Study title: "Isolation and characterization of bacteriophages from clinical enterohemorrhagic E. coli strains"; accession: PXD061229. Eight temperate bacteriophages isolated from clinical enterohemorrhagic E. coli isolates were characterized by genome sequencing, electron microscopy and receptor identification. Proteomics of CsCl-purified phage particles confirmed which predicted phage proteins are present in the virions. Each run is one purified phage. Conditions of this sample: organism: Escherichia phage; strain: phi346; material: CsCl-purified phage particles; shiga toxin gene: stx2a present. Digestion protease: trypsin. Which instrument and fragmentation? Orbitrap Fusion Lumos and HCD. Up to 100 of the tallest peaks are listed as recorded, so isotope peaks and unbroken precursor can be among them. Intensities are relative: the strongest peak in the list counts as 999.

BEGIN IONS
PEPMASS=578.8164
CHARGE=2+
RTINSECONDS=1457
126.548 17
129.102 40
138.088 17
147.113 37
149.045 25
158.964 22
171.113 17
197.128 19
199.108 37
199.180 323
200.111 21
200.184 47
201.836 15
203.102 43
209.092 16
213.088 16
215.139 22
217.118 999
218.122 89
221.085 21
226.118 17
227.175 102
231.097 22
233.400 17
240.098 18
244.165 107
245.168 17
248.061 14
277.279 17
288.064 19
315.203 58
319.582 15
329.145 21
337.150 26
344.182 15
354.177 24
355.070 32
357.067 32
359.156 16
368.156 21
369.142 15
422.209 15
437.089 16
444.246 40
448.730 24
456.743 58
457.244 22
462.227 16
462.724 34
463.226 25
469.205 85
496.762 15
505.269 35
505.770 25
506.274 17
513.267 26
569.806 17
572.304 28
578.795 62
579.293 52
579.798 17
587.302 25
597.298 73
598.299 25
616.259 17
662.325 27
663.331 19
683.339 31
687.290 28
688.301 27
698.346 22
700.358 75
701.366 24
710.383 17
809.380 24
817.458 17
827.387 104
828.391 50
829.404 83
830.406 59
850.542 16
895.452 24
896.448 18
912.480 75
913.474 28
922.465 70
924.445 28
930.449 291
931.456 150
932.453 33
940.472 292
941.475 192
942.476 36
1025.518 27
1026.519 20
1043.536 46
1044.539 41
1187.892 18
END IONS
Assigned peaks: a2 at 199.180, y8 at 930.449, y8 iso1 at 931.456, y2 at 244.165, b2 at 227.175, y7 at 829.404, y6 at 700.358, y7 iso1 at 830.406, y3 at 315.203, a2 iso1 at 200.184, y9 at 1043.536, y9 iso1 at 1044.539, y1-H2O at 129.102, y4 at 444.246, y1 at 147.113, y8 iso2 at 932.453, y6-NH3 at 683.339, y5 at 572.304, y9-H2O at 1025.518, y9-H2O++ at 513.267, y6 iso1 at 701.366, b8-H2O at 895.452, int. QEA at 329.145, y9-H2O iso1 at 1026.519, b8-H2O iso1 at 896.448, y2 iso1 at 245.168, prec-H2O++ at 569.806, int. TEQ at 359.156, int. LTE at 344.182
Best candidate: ILTEQQEAPK, almost certain
Modified residues: none; Monoisotopic mass: 1155.6136 Da; Error: +4.1 ppm; Backbone bonds with an ion: 9 of 9; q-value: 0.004; Termini: one end was not made by the enzyme; Order not shown by the fragments: none